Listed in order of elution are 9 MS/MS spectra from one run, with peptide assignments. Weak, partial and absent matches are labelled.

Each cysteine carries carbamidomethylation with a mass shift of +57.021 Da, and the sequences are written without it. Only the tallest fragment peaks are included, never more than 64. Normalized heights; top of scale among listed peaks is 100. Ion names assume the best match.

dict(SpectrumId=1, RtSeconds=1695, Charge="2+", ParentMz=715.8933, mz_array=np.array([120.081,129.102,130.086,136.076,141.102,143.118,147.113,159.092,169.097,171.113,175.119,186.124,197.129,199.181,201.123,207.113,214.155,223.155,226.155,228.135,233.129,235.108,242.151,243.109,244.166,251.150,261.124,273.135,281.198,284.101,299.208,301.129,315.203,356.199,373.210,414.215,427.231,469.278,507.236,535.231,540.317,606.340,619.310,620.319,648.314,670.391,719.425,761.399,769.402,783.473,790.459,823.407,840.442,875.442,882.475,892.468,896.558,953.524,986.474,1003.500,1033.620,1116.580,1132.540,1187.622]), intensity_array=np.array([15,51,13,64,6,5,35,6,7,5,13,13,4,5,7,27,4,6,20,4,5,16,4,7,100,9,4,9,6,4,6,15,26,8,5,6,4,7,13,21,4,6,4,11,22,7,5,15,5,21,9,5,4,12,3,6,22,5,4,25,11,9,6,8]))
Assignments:
* 147.11 = y1 +K
* 244.17 = y2 +P
* 315.20 = y3 +A
* 670.39 = y6 +NQI
* 783.47 = y7 +L
* 896.56 = y8 +L
* 1033.62 = y9 +H
* 235.11 = b2 +AY
* 535.23 = b4 +YH
* 648.31 = b5 +L
* 761.40 = b6 +L
* 875.44 = b7 +N
* 1003.50 = b8 +Q
* 1116.58 = b9 +I
* 1187.62 = b10 +A
* 129.10 = y1-H2O
* 130.09 = y1-NH3
* 226.16 = y2-H2O
* 986.47 = b8-NH3
* 207.11 = a2
* 507.24 = a4
* 620.32 = a5
* 141.10 = internal AP-CO
* 169.10 = internal AP
* 214.16 = internal QI-CO
* 223.16 = internal HL-CO
* 228.14 = internal LN
* 242.15 = internal QI
* 243.11 = internal NQ
* 251.15 = internal HL
* 273.14 = internal YH-CO
* 301.13 = internal YH
* 414.22 = internal YHL
* 427.23 = internal NQIA
* 469.28 = internal LLNQ
* 136.08 = Imm-Y
Match: AYYHLLNQIAPK, 0.99
Modified residues: none
Explained intensity: 79%
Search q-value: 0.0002
Organism: Gallus gallus
Neutral mass: 1429.772 Da

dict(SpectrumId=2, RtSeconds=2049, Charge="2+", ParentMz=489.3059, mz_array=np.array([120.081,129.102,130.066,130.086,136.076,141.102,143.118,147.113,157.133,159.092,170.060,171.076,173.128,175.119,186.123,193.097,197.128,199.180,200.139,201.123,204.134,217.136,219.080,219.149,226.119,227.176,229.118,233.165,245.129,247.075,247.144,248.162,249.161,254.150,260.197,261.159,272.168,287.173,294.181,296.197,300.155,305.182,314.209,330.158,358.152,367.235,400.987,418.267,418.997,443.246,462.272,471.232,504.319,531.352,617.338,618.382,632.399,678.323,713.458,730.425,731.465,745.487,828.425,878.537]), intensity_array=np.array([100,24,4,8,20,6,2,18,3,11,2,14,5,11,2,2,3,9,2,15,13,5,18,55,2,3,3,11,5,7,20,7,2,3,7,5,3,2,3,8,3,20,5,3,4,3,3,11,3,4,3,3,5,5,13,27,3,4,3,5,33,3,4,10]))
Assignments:
* 147.11 = y1 +K
* 248.16 = y2 +T
* 305.18 = y3 +G
* 418.27 = y4 +I
* 531.35 = y5 +L
* 618.38 = y6 +S
* 731.47 = y7 +I
* 878.54 = y8 +F
* 247.14 = b2 +VF
* 129.10 = y1-H2O
* 130.09 = y1-NH3
* 287.17 = y3-H2O
* 201.12 = y4-NH3^2+
* 713.46 = y7-H2O
* 219.15 = a2
* 199.18 = internal LI-CO
* 227.18 = internal LI
* 233.17 = internal FI-CO
* 261.16 = internal FI
* 296.20 = internal ISL-H2O
* 314.21 = internal ISL
* 120.08 = Imm-F
Match: VFISLIGTK, 0.99
Modified residues: none
Explained intensity: 64%
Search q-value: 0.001
Organism: Gallus gallus
Neutral mass: 976.597 Da

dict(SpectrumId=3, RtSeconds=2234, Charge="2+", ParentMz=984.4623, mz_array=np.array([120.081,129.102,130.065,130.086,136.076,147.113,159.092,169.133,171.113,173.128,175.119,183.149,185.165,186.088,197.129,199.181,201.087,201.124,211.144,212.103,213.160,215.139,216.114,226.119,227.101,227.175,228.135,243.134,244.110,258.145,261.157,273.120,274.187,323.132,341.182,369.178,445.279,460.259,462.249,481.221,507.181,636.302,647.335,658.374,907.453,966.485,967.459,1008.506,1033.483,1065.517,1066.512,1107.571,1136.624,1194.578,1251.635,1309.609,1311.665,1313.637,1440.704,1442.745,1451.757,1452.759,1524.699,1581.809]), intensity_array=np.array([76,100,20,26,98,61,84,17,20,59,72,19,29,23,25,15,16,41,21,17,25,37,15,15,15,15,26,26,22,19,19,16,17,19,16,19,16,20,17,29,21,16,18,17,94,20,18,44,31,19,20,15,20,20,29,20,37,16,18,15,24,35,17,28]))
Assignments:
* 147.11 = y1 +K
* 445.28 = y4 +NAI
* 647.34 = y6 +SD
* 907.45 = y8 +PY
* 1008.51 = y9 +T
* 1194.58 = y10 +W
* 1309.61 = y11 +D
* 1524.70 = y13 +NT
* 201.12 = b2 +SI
* 258.15 = b3 +G
* 129.10 = y1-H2O
* 130.09 = y1-NH3
* 173.13 = a2
* 136.08 = Imm-Y
* 159.09 = Imm-W
Match: SIGWNTDWTPYSDNAIK, 0.99
Modified residues: none
Explained intensity: 39%
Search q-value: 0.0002
Neutral mass: 1966.910 Da

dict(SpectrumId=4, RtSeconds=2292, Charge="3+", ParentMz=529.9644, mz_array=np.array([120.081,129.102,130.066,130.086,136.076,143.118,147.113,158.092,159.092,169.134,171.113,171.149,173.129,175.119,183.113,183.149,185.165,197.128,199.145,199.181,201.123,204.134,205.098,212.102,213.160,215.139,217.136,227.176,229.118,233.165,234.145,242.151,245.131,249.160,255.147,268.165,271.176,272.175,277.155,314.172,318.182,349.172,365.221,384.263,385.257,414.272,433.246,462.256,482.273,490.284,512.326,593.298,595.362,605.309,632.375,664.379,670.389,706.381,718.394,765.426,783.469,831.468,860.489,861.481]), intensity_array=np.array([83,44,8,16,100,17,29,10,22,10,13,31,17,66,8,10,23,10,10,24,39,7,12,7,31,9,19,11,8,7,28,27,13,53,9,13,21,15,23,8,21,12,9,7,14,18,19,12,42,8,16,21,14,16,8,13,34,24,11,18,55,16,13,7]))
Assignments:
* 147.11 = y1 +K
* 234.15 = y2 +S
* 349.17 = y3 +D
* 462.26 = y4 +L
* 593.30 = y5 +M
* 706.38 = y6 +I
* 482.27 = b4
* 595.36 = b5 +L
* 129.10 = y1-H2O
* 130.09 = y1-NH3
* 175.12 = b3-H2O^2+
* 664.38 = b6-H2O
* 765.43 = b7-H2O
* 433.25 = b8-NH3^2+
Match: RLPDLSTVIMLDSK, 0.99
Modified residues: none
Explained intensity: 27%
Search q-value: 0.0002
Organism: Gallus gallus
Neutral mass: 1586.871 Da

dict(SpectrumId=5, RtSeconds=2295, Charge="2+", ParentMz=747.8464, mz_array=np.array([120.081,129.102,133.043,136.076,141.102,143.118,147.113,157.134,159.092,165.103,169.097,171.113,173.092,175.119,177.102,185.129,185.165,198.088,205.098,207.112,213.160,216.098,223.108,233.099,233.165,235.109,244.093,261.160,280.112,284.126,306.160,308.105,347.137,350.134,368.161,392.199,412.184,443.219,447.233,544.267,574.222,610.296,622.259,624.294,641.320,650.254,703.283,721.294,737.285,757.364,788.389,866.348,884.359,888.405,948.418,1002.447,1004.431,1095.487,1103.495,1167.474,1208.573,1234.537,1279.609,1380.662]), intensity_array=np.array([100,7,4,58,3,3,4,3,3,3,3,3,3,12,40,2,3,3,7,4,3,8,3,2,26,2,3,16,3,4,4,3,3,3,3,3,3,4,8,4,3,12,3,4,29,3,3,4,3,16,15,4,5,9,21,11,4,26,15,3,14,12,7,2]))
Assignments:
* 175.12 = y1 +R
* 447.23 = y5
* 610.30 = y6 +Y
* 757.36 = y7 +F
* 888.41 = y8 +M
* 1002.45 = y9 +N
* 1103.50 = y10 +T
* 1234.54 = y11 +M
* 261.16 = b2 +FL
* 392.20 = b3 +M
* 233.17 = a2
* 198.09 = internal TN-H2O
* 216.10 = internal TN
* 347.14 = internal MTN
* 368.16 = internal FYG
* 120.08 = Imm-F
* 136.08 = Imm-Y
Match: FLMTNMFYGGSAR, 0.99
Modified residues: none
Explained intensity: 52%
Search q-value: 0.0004
Organism: Gallus gallus
Neutral mass: 1493.678 Da

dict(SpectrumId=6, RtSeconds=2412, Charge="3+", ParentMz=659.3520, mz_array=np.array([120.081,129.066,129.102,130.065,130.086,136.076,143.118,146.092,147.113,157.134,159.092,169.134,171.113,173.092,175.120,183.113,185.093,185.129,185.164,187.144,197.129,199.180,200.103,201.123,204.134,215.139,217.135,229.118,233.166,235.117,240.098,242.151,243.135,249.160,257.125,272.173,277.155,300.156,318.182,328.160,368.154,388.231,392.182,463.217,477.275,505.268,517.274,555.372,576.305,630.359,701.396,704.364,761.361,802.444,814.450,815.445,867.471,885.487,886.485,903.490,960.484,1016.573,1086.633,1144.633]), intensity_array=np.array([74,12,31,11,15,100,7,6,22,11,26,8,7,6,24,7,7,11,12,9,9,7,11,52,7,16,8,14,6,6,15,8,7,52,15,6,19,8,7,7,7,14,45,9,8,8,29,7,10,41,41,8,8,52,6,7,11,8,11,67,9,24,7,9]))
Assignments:
* 175.12 = y1 +R
* 388.23 = y3 +NV
* 517.27 = y4 +E
* 630.36 = y5 +L
* 701.40 = y6 +A
* 802.44 = y7 +T
* 903.49 = y8 +T
* 1016.57 = y9 +L
* 1144.63 = y10 +Q
* 277.16 = b2 +LY
* 392.18 = b3 +D
* 505.27 = b4 +I
* 576.31 = b5 +A
* 704.36 = b6 +Q
* 960.48 = b8 +QQ
* 885.49 = y8-H2O
* 249.16 = a2
* 477.28 = a4
* 157.13 = internal IA-CO
* 173.09 = internal TA
* 185.13 = internal IA
* 187.14 = internal LT-CO
* 197.13 = internal LT-H2O
* 200.10 = internal AQ
* 201.12 = internal DI-CO
* 215.14 = internal LT
* 229.12 = internal DI
* 242.15 = internal QL
* 243.14 = internal LE
* 257.13 = internal QQ
* 300.16 = internal DIA
* 328.16 = internal AQQ
* 463.22 = internal YDIA
* 136.08 = Imm-Y
Match: LYDIAQQQLTTALENVR, 0.99
Modified residues: none
Explained intensity: 67%
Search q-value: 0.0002
Neutral mass: 1975.034 Da

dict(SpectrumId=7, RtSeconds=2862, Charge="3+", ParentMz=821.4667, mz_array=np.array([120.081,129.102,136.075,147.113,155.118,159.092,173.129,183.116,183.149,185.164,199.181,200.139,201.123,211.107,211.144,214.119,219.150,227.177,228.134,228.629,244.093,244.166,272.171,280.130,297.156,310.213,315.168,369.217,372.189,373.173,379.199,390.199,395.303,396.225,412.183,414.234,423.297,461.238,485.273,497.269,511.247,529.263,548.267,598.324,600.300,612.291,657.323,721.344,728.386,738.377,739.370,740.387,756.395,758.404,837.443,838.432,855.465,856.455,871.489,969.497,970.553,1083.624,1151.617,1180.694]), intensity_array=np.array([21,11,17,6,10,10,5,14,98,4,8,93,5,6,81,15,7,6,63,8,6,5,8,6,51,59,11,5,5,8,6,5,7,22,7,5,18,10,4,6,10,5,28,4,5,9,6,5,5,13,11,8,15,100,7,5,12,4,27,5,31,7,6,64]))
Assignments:
* 147.11 = y1 +K
* 390.20 = y3 +QD
* 461.24 = y4 +A
* 548.27 = y5 +S
* 758.40 = y7 +PI
* 871.49 = y8 +L
* 970.55 = y9 +V
* 1180.69 = y11 +PI
* 228.13 = b2 +NL
* 315.17 = b3 +S
* 414.23 = b4 +V
* 485.27 = b5 +A
* 600.30 = b6 +D
* 657.32 = b7 +G
* 756.40 = b8 +V
* 855.47 = b9 +V
* 969.50 = b10 +N
* 129.10 = y1-H2O
* 372.19 = y3-H2O
* 373.17 = y3-NH3
* 740.39 = y7-H2O
* 211.11 = b2-NH3
* 297.16 = b3-H2O
* 396.23 = b4-H2O
* 738.38 = b8-H2O
* 739.37 = b8-NH3
* 837.44 = b9-H2O
* 838.43 = b9-NH3
* 1151.62 = b12-H2O
* 200.14 = a2
* 173.13 = internal LS-CO
* 183.15 = internal IP-CO
* 201.12 = internal LS
* 211.14 = internal IP
* 214.12 = internal VN
* 244.09 = internal QD
* 310.21 = internal PIV
* 369.22 = internal PISA
* 423.30 = internal IPIV
* 497.27 = internal PISAQ
Match: NLSVADGVVNLSIPIVLPISAQDK, 0.99
Modified residues: none
Explained intensity: 83%
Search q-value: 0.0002
Organism: Gallus gallus
Neutral mass: 2461.378 Da

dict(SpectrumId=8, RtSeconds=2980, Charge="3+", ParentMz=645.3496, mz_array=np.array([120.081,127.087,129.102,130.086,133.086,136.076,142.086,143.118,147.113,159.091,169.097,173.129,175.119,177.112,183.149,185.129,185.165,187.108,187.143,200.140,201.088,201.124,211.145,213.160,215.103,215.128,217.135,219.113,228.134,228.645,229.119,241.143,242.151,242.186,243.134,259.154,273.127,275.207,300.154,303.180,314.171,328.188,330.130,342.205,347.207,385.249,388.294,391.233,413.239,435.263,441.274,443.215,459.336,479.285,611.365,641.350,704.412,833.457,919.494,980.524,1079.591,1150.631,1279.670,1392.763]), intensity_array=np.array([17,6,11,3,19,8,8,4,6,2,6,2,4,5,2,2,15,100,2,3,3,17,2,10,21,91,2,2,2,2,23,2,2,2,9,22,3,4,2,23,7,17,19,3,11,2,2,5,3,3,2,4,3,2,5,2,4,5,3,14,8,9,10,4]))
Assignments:
* 147.11 = y1 +K
* 275.21 = y2 +K
* 388.29 = y3 +L
* 704.41 = y6 +NMA
* 833.46 = y7 +E
* 980.52 = y8 +F
* 1079.59 = y9 +V
* 1150.63 = y10 +A
* 1279.67 = y11 +E
* 1392.76 = y12 +I
* 215.10 = b2 +DV
* 330.13 = b3 +D
* 443.22 = b4 +L
* 129.10 = y1-H2O
* 130.09 = y1-NH3
* 187.11 = a2
* 300.15 = internal EAV
* 314.17 = internal IEA
* 328.19 = internal VDL
* 342.21 = internal VIE
* 413.24 = internal VIEA
* 441.27 = internal DLVI
* 120.08 = Imm-F
Match: DVDLVIEAVFENMALKK, 0.99
Modified residues: none
Explained intensity: 45%
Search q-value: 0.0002
Organism: Gallus gallus
Neutral mass: 1933.027 Da

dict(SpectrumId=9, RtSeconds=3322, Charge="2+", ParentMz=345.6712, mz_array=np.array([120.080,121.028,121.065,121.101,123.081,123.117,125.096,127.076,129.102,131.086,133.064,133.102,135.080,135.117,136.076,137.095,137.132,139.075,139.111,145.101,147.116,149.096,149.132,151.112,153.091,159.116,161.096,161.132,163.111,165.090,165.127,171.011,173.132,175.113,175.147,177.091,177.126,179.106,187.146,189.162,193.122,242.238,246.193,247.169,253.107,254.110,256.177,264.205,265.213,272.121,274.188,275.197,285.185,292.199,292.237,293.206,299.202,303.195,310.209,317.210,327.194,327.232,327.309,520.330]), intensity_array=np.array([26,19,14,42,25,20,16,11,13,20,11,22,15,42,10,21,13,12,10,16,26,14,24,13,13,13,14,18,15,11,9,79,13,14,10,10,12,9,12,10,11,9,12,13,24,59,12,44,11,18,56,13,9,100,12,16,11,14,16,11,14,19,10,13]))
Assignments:
* 274.19 = y2 +VR
* 256.18 = y2-H2O
Match: GGACAVR, 0.60
Neutral mass: 689.328 Da

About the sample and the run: Species of origin: Gallus gallus. The sample: material: enrichment culture cell pellet from caecal digesta; treatment: 13C-labelled myo-inositol, 1 mM; dose: 1 mM; time: 8 hour incubation; medium: anaerobic minimal medium, 39 °C. Digestion: trypsin. The fragmentation method was HCD, and the measurements were made on Q Exactive HF.